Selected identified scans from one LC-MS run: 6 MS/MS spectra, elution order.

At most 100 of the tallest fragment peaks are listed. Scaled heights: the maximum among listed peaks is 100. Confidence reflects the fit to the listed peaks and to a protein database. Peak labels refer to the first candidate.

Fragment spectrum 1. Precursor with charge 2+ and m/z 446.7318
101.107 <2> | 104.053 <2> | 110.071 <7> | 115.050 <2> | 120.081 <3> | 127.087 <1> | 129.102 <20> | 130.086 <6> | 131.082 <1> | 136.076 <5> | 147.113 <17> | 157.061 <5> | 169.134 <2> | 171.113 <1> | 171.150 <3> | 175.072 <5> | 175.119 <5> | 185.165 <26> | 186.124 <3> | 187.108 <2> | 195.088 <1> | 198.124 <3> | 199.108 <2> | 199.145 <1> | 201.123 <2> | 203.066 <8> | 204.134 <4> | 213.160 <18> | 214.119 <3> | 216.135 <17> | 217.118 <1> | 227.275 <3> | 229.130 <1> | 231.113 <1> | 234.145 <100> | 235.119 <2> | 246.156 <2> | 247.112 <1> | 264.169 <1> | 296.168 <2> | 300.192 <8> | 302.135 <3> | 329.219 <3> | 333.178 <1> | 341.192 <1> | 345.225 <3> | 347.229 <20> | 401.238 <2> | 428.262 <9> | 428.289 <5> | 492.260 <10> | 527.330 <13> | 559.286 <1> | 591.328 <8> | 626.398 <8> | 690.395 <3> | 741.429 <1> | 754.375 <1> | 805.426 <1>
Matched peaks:
ion	m/z
y1	175.119
y2	246.156
y3	345.225
y4	492.260
y5	591.328
y5^2+	296.168
y6	690.395
y7	805.426
b2	203.066
b3	302.135
y2-NH3	229.130
y4-CH4SO	428.262
y5-CH4SO	527.330
y5-CH4SO^2+	264.169
y6-CH4SO	626.398
y7-CH4SO	741.429
a2	175.072
M immonium	104.053
Call: SDVVM(+15.99)VAR
Est. probability: 0.90
Modified residues: oxidation on M5
Elemental formula: C36H65N11O13S
Theoretical neutral mass: 891.4484 Da
Error: +0.7 ppm
Peptide ends: one end was not made by the enzyme

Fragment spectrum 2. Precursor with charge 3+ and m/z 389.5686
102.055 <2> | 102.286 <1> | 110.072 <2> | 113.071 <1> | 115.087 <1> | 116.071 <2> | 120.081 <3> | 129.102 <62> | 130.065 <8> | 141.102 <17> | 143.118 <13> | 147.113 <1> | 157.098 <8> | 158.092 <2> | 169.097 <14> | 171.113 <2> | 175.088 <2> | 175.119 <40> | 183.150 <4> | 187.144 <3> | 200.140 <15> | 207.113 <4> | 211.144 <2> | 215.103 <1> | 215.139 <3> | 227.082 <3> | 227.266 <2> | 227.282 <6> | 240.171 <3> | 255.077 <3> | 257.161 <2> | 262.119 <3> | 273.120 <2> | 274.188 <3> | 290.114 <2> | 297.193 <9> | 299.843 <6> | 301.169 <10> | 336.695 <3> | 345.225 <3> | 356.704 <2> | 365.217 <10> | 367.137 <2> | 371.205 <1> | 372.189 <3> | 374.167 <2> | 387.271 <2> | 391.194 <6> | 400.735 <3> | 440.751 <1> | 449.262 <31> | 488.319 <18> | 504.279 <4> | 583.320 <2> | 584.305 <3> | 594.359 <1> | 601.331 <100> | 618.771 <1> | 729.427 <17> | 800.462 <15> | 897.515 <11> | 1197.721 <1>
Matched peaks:
ion	m/z
y1	175.119
y3	391.194
y4	504.279
y5	601.331
y5^2+	301.169
y6	729.427
y6^2+	365.217
y7	800.462
y7^2+	400.735
y8	897.515
y8^2+	449.262
y8^3+	299.843
b2	157.098
y1-NH3	158.092
y3-NH3	374.167
y5-H2O	583.320
y5-NH3	584.305
y6-NH3^2+	356.704
y8-NH3^2+	440.751
a2	129.102
internal PA-CO	141.102
internal GI-CO	143.118
internal PA	169.097
internal GI	171.113
internal IP-CO	183.150
internal AK	200.140
internal IP	211.144
internal PAK	297.193
internal PAKPIS	594.359
E immonium	102.055
Call: VGIPAKPISER
Est. probability: 0.99
Modified residues: none
Elemental formula: C52H91N15O15
Theoretical neutral mass: 1165.6819 Da
Error: +1.8 ppm
Peptide ends: one end was not made by the enzyme

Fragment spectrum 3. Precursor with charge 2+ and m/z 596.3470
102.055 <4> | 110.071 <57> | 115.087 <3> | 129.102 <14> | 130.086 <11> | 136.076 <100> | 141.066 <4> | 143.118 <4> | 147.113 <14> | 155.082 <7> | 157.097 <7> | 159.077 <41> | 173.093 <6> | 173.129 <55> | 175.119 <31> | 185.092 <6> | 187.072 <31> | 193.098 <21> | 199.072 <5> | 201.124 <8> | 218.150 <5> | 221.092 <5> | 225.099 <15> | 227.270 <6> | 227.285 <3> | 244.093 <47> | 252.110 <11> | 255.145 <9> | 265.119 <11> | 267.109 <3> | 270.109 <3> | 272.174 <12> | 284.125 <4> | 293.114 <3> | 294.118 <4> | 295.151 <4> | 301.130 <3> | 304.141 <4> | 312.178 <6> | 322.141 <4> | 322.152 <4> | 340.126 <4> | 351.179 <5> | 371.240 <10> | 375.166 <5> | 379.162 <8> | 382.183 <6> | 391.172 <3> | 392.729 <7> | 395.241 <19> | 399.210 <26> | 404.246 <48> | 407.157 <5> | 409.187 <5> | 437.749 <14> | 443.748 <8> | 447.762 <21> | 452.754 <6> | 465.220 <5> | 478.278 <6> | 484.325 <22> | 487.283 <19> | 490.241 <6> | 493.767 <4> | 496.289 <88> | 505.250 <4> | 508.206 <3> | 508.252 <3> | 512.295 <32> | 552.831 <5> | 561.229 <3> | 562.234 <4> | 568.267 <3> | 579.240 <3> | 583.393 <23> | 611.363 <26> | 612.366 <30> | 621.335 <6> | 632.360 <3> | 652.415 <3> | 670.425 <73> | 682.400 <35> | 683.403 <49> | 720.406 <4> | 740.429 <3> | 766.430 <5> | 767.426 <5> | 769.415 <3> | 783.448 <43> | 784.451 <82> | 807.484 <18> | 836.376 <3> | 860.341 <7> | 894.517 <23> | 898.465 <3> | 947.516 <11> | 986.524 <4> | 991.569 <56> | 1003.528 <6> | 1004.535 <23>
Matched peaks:
ion	m/z
y1	175.119
y2	272.174
y3	371.240
y4	484.325
y5	583.393
y6	670.425
y7	807.484
y7^2+	404.246
y8	894.517
y8^2+	447.762
y9	991.569
y9^2+	496.289
y10^2+	552.831
b2	201.124
y2-NH3	255.145
y6-H2O	652.415
y7-H2O^2+	395.241
y9-H2O^2+	487.283
a2	173.129
internal PSH-H2O	304.141
internal PSH	322.152
internal PSHSV	508.252
internal PSHSVI	621.335
H immonium	110.071
Call: SLPSHSVIVPR
Est. probability: 0.99
Modified residues: none
Elemental formula: C53H90N16O15
Theoretical neutral mass: 1190.6772 Da
Error: +1.9 ppm
Peptide ends: one end was not made by the enzyme

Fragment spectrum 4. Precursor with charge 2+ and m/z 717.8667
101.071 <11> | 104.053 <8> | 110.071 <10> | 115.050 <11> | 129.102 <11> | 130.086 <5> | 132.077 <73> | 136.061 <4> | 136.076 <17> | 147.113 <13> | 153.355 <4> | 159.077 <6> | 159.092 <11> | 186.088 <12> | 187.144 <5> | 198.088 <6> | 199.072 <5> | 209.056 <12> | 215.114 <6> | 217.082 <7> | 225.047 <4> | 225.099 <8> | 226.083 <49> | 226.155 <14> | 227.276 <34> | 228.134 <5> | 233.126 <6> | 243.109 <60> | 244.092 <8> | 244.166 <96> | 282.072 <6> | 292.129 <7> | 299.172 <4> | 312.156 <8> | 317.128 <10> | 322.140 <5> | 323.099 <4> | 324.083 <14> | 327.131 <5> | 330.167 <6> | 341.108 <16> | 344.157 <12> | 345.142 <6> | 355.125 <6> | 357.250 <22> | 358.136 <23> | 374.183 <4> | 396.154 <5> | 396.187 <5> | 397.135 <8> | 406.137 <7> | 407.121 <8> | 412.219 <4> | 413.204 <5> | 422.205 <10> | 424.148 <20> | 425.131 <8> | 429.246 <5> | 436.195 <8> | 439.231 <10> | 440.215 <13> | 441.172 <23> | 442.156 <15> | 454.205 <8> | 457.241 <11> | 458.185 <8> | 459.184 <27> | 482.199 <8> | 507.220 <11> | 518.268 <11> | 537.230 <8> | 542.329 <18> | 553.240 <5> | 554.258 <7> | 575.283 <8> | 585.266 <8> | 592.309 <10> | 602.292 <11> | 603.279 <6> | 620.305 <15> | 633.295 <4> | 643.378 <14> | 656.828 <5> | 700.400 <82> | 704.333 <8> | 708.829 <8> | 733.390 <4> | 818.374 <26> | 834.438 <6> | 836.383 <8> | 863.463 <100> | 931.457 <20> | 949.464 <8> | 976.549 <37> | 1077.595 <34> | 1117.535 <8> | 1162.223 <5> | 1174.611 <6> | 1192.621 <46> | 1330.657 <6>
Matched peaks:
ion	m/z
y1	147.113
y2	244.166
y3	357.250
y5	542.329
y6	643.378
y7	700.400
y8	863.463
y9	976.549
y10	1077.595
y11	1192.621
b2	243.109
b3	358.136
b4	459.184
y1-H2O	129.102
y1-NH3	130.086
y2-H2O	226.155
y11-H2O	1174.611
b2-H2O	225.099
b2-NH3	226.083
b3-NH3	341.108
b4-H2O	441.172
b4-NH3	442.156
b5-H2O	554.258
a2	215.114
internal GT	159.077
internal GQ	186.088
internal DT-H2O	199.072
internal DT	217.082
internal QD	244.092
internal GQL	299.172
internal DTL-H2O	312.156
internal YGT	322.140
internal QDT-H2O	327.131
internal DTL	330.167
internal GTGQ	344.157
internal QDT	345.142
Q immonium	101.071
Y immonium	136.076
Call: NQDTLYGTGQLPK
Est. probability: 0.99
Modified residues: none
Elemental formula: C62H99N17O22
Theoretical neutral mass: 1433.7151 Da
Error: +2.6 ppm
Peptide ends: one end was not made by the enzyme

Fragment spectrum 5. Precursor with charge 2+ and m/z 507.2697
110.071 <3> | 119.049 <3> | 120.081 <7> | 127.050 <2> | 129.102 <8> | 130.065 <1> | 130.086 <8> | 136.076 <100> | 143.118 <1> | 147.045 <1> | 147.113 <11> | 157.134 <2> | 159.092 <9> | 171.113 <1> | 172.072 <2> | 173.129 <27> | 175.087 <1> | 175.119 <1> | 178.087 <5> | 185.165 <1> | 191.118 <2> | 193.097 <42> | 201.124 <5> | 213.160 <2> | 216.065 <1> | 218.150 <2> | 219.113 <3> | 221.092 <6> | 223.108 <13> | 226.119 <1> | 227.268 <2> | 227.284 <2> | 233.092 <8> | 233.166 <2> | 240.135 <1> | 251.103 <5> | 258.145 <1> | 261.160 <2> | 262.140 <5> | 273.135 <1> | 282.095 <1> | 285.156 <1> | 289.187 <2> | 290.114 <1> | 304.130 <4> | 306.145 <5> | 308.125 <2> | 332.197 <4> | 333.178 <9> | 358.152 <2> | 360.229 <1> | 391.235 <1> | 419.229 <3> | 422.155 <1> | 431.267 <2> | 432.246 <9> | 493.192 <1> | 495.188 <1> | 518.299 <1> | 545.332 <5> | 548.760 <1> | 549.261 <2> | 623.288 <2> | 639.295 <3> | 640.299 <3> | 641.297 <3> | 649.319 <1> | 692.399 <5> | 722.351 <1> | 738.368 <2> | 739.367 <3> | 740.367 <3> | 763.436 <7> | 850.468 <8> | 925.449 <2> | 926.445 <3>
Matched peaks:
ion	m/z
y1	147.113
y2	262.140
y3	333.178
y4	432.246
y5	545.332
y6	692.399
y7	763.436
y8	850.468
b2	251.103
y1-H2O	129.102
y1-NH3	130.086
b2-H2O	233.092
b3-H2O	304.130
a2	223.108
internal VA-CO	143.118
internal VA	171.113
internal IV-CO	185.165
internal AF-CO	191.118
internal IV	213.160
internal AF	219.113
internal FI-CO	233.166
internal FI	261.160
internal SAF	306.145
internal AFI	332.197
internal FIV	360.229
internal SAFI	419.229
internal AFIV	431.267
F immonium	120.081
Y immonium	136.076
Call: YSAFIVADK
Est. probability: 0.99
Modified residues: none
Elemental formula: C48H72N10O14
Theoretical neutral mass: 1012.5229 Da
Error: +1.9 ppm
Peptide ends: one end was not made by the enzyme

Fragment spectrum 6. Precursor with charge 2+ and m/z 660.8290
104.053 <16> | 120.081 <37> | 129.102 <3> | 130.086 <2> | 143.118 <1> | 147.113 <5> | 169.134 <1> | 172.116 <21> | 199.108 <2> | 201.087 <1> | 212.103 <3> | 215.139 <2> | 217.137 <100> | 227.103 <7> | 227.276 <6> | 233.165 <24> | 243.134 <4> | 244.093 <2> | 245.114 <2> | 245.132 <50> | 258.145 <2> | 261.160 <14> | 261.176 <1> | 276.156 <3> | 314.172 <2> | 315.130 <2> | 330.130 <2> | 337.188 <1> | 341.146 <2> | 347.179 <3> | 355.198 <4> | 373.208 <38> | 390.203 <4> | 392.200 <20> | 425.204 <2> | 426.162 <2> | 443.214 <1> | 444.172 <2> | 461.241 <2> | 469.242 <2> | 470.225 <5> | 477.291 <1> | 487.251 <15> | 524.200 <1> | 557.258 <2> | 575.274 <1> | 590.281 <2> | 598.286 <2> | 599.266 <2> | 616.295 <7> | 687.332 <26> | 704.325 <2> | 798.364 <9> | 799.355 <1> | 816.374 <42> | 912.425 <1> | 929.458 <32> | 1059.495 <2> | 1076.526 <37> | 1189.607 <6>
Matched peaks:
ion	m/z
y1	147.113
y2	276.156
y3	373.208
y4	487.251
y5	616.295
y6	687.332
y7	816.374
y8	929.458
y9	1076.526
y10	1189.607
b2	245.132
b3	392.200
y1-H2O	129.102
y1-NH3	130.086
y2-H2O	258.145
y3-H2O	355.198
y4-H2O	469.242
y4-NH3	470.225
y5-H2O	598.286
y5-NH3	599.266
y7-H2O	798.364
y7-NH3	799.355
y8-NH3	912.425
y9-NH3	1059.495
a2	217.137
internal PE-CO	199.108
internal EA	201.087
internal NP	212.103
internal LE-CO	215.139
internal PE	227.103
internal LF-CO	233.165
internal LE	243.134
internal EN	244.093
internal LF	261.160
internal LEA	314.172
internal AEN	315.130
internal EAE	330.130
internal ENP	341.146
internal FLE	390.203
internal LEAE	443.214
internal EAEN	444.172
internal FLEA	461.241
M immonium	104.053
F immonium	120.081
Call: MLFLEAENPEK
Est. probability: 0.99
Modified residues: none
Elemental formula: C59H93N13O19S
Theoretical neutral mass: 1319.6431 Da
Error: +0.2 ppm
Peptide ends: one end was not made by the enzyme

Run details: Protease for the digest: trypsin. The spectra were recorded with HCD fragmentation.